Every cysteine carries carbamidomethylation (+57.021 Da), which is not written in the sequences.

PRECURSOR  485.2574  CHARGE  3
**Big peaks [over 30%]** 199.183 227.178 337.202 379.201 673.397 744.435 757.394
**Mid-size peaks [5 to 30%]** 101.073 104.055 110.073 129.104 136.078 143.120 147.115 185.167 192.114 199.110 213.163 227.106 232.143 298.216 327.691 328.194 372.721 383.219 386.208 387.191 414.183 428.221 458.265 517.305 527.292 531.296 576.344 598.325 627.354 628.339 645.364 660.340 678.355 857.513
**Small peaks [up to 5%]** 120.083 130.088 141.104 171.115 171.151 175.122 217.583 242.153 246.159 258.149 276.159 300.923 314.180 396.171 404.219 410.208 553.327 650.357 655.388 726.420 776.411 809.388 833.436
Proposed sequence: KISEYGMQLQEK
Posterior probability: 0.99
Next best: none
Mods: none
Error: +15.2 ppm
Matched intensity: 20%
Bonds covered: 8 of 11
Protein's organism: Carnobacterium maltaromaticum
Residues whose order the peaks leave open: K1-E4
Peak labels:
- 101.073: imm. Q
- 104.055: imm. M
- 129.104: y1-H2O
- 130.088: y1-NH3
- 136.078: imm. Y
- 147.115: y1
- 258.149: y2-H2O
- 276.159: y2
- 314.180: y5-H2O(2+)
- 386.208: y3-H2O
- 387.191: y3-NH3
- 404.219: y3
- 458.265: b4
- 517.305: y4
- 627.354: y5-H2O
- 628.339: y5-NH3
- 645.364: y5
- 650.357: a6
- 660.340: b6-H2O
- 678.355: b6
- 776.411: y6
- 833.436: y7
Likely co-fragmented peptide: LLAPGTTAVK [z=2] - b2 227.178, b3 298.216, y6 576.344, y7 673.397, y8 744.435

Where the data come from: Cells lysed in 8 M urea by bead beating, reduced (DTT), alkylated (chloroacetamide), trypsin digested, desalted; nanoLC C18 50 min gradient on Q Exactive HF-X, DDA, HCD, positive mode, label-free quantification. Recorded for this sample: material: bacterial cells; medium: meat simulation medium; time: exponential growth phase. Proteolysis was carried out with trypsin. For these measurements the instrument was Q Exactive HF-X and fragmentation was done by HCD.